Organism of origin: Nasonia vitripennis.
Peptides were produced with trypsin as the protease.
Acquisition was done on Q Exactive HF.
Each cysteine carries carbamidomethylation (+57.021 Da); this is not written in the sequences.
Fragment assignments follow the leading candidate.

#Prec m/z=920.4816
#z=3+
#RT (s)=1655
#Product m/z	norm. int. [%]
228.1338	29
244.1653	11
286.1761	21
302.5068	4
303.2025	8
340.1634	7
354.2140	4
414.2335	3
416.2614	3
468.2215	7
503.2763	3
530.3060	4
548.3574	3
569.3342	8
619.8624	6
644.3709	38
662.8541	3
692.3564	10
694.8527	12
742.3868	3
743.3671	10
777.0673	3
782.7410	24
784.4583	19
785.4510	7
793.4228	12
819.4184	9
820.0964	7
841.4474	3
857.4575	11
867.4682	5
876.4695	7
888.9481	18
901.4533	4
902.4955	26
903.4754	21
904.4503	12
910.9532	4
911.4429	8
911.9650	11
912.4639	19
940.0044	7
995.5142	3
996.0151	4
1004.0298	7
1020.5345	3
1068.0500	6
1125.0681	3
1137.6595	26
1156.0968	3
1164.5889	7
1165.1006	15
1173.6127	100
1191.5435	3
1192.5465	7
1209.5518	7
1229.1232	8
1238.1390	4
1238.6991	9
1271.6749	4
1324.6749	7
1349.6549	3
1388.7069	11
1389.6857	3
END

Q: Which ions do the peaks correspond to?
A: 244.1653 = y2 +PK | 503.2763 = y5 +AST | 784.4583 = y8 +PIA | 1137.6595 = y11 +PQK | 569.3342 = y11++ | 1238.6991 = y12 +T | 619.8624 = y12++ | 940.0044 = y17++ | 1004.0298 = y18++ +Q | 1068.0500 = y19++ +Q | 1125.0681 = y20++ +N | 1173.6127 = y21++ +P | 286.1761 = b3 +SVV | 414.2335 = b4 +Q | 1164.5889 = b21++ | 867.4682 = y16-NH3++ | 995.5142 = y18-NH3++ | 1165.1006 = y21-NH3++ | 1229.1232 = y22-NH3++ | 1156.0968 = b21-NH3++ | 340.1634 = int(QPN) | 354.2140 = int(PQK) | 468.2215 = int(QPNQ) | 996.0151 = y18-NH3++ iso1

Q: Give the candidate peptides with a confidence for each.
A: SVVQPNQQQQQQQTPQKPIAASTPK (confidence 0.99)

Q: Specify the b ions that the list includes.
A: b3, b4 and b21.

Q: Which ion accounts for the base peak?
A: The signal at m/z 1173.6127 is annotated y21++: the last 21 residues (PNQQQQQQQTPQKPIAASTPK), charge 2+.

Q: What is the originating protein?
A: Death-inducer obliterator 1 (100679883, A0A7M7H910), residues 1265 to 1289.

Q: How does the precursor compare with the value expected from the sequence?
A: Calc. m/z 920.4860, error -4.8 ppm.